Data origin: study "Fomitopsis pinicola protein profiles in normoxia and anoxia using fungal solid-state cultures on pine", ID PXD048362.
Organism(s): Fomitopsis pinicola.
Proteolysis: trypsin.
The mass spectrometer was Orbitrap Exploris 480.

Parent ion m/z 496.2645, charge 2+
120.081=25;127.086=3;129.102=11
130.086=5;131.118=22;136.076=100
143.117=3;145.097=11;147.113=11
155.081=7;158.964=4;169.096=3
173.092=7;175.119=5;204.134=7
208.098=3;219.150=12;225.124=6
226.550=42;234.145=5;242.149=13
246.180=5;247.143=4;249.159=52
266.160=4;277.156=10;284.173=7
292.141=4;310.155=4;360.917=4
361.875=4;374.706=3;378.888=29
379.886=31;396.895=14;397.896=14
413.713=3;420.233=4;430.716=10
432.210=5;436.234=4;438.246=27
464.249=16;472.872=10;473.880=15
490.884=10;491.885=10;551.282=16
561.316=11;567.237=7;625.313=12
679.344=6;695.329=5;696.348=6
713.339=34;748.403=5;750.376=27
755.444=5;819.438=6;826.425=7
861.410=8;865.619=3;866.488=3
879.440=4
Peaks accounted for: 129.10 [y1-H2O], 130.09 [y1-NH3], 136.08 [imm Y], 147.11 [y1], 204.13 [y2], 225.12 [b2-NH3], 242.15 [b2], 430.72 [y8-H2O 2+], 464.25 [y4], 551.28 [y5], 679.34 [y6], 750.38 [y7], 861.41 [y8-NH3]
Ranking:
1. LQAQSPYGK (prob. 0.99)
PTMs: none | Chemical formula: C44H70N12O14 | Theoretical neutral mass: 990.5134 Da | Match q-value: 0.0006 | Measured neutral mass: 990.514 Da | Order taken from the database: L1-Q2, P6-Y7